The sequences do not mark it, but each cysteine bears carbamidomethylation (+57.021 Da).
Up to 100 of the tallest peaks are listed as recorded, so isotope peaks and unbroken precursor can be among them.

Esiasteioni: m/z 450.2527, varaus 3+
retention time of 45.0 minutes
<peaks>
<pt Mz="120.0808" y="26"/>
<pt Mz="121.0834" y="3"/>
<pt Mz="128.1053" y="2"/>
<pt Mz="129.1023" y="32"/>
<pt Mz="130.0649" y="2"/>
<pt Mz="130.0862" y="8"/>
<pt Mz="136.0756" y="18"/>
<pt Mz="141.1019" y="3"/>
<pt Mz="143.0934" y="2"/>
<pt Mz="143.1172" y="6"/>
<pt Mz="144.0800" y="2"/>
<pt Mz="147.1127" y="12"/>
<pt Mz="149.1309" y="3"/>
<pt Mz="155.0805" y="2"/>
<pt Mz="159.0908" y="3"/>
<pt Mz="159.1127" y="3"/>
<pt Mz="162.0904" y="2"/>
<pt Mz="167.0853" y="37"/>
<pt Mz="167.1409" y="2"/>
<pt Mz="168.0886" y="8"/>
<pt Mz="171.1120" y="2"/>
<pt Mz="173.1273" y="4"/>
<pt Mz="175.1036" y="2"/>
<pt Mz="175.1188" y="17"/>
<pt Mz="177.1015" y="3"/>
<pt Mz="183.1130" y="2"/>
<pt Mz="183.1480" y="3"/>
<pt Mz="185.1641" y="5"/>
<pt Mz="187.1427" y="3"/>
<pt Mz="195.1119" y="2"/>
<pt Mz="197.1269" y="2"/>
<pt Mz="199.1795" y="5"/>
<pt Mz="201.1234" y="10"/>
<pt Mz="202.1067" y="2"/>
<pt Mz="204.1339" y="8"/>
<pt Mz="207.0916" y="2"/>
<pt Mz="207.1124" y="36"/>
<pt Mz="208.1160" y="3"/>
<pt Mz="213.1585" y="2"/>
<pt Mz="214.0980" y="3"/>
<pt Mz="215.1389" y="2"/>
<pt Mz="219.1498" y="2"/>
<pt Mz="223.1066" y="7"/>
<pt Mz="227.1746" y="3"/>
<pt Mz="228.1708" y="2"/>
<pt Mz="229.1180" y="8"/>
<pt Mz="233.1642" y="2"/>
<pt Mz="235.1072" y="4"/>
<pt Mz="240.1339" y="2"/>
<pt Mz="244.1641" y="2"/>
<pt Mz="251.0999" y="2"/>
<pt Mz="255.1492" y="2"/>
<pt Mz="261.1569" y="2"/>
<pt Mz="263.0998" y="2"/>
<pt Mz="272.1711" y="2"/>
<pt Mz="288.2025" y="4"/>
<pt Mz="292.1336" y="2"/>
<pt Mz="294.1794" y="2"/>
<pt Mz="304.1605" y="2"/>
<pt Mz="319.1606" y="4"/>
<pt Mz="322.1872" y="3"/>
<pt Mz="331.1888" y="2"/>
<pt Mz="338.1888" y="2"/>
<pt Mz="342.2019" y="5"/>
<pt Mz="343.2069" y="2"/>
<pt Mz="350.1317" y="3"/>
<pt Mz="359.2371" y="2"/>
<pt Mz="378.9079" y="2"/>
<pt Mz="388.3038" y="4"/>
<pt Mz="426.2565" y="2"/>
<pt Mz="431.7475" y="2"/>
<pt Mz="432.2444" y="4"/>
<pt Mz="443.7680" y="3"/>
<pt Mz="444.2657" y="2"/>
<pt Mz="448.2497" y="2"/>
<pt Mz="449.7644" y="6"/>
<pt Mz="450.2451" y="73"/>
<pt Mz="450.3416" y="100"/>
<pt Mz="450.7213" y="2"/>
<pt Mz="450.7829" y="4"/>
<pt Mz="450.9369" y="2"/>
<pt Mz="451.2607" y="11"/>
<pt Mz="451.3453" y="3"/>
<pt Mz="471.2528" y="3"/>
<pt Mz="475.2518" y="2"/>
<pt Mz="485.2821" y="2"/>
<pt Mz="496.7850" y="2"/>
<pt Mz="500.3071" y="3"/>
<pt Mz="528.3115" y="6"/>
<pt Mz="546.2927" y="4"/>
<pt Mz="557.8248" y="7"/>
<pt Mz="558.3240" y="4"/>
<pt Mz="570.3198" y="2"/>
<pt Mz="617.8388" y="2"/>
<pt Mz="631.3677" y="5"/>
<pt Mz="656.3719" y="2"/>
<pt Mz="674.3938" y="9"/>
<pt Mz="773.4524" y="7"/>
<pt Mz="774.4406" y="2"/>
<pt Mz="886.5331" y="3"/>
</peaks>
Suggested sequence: SFDLLVKNLN[Deamidated]GK (prob. 0.98)
PTMs: deamidation on N10; Formula: C61H101N15O19; Mass error: -2.6 ppm; Matched intensity: 29%; Cleavages seen: 10 of 11; Protein: Calcyclin-binding protein (CACYBP, Q9HB71); Residues: 112-123; Precursor neutral mass: 1347.736 Da
Interpreted peaks: 207.1124 = a2, 129.1023 = y1-H2O, 120.0808 = immonium F, 147.1127 = y1, 130.0862 = y1-NH3, 204.1339 = y2, 773.4524 = y7, 557.8248 = y10++, 342.2019 = DLL internal, 631.3677 = y11++, 546.2927 = y5, 432.2444 = y4, 235.1072 = b2, 319.1606 = y3, 558.3240 = y10++ iso1, 208.1160 = a2 iso1, 886.5331 = y8, 121.0834 = immonium F iso1, 471.2528 = KNLN[Deamidated] internal, 443.7680 = y8++, 500.3071 = y9++, 350.1317 = b3, 444.2657 = y8++ iso1, 343.2069 = DLL internal iso1

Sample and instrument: Sample organism: Homo sapiens. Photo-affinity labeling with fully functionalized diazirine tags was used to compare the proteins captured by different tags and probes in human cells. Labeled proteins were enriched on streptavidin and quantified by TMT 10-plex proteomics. Protease: trypsin. Setup: Orbitrap Fusion Lumos, HCD.